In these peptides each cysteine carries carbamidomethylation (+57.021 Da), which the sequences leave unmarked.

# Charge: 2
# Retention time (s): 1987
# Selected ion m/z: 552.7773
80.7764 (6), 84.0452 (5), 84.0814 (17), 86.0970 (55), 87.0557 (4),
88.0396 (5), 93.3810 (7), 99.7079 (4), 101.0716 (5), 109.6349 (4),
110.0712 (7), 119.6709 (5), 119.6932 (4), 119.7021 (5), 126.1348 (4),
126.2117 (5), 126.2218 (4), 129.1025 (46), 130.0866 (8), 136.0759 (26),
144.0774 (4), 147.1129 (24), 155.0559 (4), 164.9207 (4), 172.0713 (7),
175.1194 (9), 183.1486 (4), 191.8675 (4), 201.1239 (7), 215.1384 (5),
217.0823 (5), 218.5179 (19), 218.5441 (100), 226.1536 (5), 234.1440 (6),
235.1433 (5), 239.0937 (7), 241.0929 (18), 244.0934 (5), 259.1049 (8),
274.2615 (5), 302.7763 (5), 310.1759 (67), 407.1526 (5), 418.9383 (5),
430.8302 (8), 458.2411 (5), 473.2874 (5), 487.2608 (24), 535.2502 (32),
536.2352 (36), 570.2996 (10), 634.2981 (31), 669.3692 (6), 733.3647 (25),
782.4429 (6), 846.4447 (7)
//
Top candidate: NGSLVM(+15.99)SPQR
Confidence: 99%
Modified residues: oxidation on M6; Elemental formula: C44H77N15O16S; Calculated mass: 1103.5393 Da; Precursor mass error: +0.6 ppm; Backbone bonds with an ion: 6 of 9; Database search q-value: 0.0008; Neutral mass: 1103.540 Da
Annotation: 175.1194 (y1) | 487.2608 (y4) | 634.2981 (y5) | 733.3647 (y6) | 846.4447 (y7) | 172.0713 (b2) | 259.1049 (b3) | 570.2996 (y5-CH4SO) | 669.3692 (y6-CH4SO) | 458.2411 (y8-H2O^2) | 241.0929 (b3-H2O) | 87.0557 (a1) | 144.0774 (a2) | 84.0452 (Imm-Q-NH3) | 86.0970 (Imm-L/I) | 101.0716 (Imm-Q)

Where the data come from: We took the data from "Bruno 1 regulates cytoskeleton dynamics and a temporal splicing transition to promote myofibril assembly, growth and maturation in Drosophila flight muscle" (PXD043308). The sample analysed here came from Drosophila melanogaster. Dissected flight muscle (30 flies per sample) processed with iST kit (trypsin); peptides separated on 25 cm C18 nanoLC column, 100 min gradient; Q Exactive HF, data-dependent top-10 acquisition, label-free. Experimental condition: material: flight muscle. Digest: trypsin. Instrument: Q Exactive HF; fragmentation: HCD.